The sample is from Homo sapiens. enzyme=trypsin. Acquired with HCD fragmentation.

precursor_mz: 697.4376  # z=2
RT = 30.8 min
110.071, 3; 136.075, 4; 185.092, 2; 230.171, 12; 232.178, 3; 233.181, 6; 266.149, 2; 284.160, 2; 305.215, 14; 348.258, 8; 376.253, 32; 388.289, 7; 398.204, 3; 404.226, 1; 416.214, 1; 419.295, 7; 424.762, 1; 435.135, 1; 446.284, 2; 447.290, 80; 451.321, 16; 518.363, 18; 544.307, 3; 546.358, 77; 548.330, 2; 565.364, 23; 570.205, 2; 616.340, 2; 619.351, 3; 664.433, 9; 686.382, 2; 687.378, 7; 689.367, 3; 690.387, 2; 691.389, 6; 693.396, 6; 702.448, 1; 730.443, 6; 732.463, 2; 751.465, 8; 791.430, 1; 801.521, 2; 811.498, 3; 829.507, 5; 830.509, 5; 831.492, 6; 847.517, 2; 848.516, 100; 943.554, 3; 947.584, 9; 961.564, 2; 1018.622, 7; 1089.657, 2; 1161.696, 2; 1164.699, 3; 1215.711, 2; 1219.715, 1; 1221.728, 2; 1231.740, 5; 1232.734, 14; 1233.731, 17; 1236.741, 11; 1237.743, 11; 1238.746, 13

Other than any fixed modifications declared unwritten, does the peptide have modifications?
Yes, the peptide bears a TMTpro tag on the N-terminus and a TMTpro tag on K8.

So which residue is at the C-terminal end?
Lysine [K].

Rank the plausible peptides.
(+304.21)-AAVPSVNK(+304.21) (99%)

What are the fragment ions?
185.09 is int(PS) | 266.15 is int(VPS-H2O) | 284.16 is int(VPS) | 305.22 is intact tag | 348.26 is a1 | 376.25 is b1 | 398.20 is int(PSVN) | 419.30 is a2 | 424.76 is y5(2+) | 447.29 is b2 | 451.32 is y1 | 518.36 is a3 | 546.36 is b3 | 565.36 is y2 | 664.43 is y3 | 702.45 is a5 | 730.44 is b5 | 751.47 is y4 | 801.52 is a6 | 811.50 is b6-H2O | 829.51 is b6 | 830.51 is y5-H2O | 831.49 is y5-NH3 | 848.52 is y5 | 943.55 is b7 | 947.58 is y6 | 1018.62 is y7

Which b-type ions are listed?
b1, b2, b3, b5, b6 and b7.